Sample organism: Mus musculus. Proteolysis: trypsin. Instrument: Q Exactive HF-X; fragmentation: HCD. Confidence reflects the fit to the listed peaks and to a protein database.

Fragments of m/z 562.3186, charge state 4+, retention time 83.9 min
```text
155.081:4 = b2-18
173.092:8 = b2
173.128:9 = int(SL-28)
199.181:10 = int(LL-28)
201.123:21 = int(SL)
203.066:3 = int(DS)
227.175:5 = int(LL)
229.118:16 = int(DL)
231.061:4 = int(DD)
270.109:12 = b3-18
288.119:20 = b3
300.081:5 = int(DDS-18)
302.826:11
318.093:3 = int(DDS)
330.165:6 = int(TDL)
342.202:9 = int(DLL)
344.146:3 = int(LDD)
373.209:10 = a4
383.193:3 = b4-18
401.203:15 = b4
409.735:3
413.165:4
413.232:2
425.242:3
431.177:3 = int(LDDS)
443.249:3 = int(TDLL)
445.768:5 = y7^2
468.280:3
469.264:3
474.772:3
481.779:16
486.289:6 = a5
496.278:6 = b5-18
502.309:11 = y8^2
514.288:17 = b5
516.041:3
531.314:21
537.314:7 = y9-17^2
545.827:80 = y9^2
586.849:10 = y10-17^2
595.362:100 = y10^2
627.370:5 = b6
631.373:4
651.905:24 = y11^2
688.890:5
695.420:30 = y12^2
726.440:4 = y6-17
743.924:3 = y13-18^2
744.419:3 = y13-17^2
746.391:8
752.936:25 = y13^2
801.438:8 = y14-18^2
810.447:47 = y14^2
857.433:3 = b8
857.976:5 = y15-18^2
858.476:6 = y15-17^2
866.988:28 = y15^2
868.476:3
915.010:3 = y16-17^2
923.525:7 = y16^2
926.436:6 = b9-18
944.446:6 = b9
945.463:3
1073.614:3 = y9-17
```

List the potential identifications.
* ATDLLLDDSLVSLFGNRRLK [99%]

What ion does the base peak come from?
m/z 595.362 is identified as y10^2, representing the last 10 residues (VSLFGNRRLK), charge 2+.